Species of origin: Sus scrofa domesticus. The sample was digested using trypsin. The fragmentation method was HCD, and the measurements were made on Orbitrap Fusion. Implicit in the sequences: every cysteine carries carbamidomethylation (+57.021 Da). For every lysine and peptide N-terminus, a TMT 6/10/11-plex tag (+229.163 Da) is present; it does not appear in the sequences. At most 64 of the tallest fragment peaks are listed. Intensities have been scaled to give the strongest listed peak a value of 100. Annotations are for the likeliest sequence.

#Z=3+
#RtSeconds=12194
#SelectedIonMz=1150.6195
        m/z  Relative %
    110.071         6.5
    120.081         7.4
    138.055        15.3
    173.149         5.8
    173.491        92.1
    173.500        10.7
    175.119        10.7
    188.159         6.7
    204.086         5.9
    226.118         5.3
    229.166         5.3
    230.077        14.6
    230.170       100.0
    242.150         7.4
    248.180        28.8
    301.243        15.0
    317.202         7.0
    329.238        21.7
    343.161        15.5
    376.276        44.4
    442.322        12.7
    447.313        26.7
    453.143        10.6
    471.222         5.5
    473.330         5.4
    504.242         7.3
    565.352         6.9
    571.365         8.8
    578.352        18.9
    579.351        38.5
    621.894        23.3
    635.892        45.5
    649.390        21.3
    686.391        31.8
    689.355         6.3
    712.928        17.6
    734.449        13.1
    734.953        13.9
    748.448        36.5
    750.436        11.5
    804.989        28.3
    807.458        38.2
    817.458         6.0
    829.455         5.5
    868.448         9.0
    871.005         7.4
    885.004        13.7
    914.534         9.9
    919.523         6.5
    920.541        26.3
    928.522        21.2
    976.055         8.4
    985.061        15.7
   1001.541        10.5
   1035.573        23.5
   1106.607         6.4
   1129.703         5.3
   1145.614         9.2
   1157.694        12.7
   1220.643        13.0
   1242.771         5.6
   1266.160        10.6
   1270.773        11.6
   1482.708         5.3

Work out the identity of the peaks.
376.276 is y1+, 447.313 is y2+, 578.352 is y3+, 649.390 is y4+, 750.436 is y5+, 807.458 is y6+, 920.541 is y7+, 1035.573 is y8+, 1106.607 is y9+, 1220.643 is y11+, 329.238 is b1+, 442.322 is b2+, 571.365 is b3+, 686.391 is b4+, 1157.694 is b6+, 579.351 is b6++, 1270.773 is b7+, 635.892 is b7++, 712.928 is b9++, 748.448 is b10++, 804.989 is b11++, 885.004 is b12++, 928.522 is b13++, 985.061 is b14++, 1145.614 is y10-H2O+, 919.523 is b13-H2O++, 976.055 is b14-H2O++, 301.243 is a1+, 1129.703 is a6+, 226.118 is int PGA, 230.077 is int DN, 242.150 is int GAI, 230.170 is intact tag

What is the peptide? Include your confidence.
VLEDNKLPGAICSLTCGGADIGTAMAK (near certain)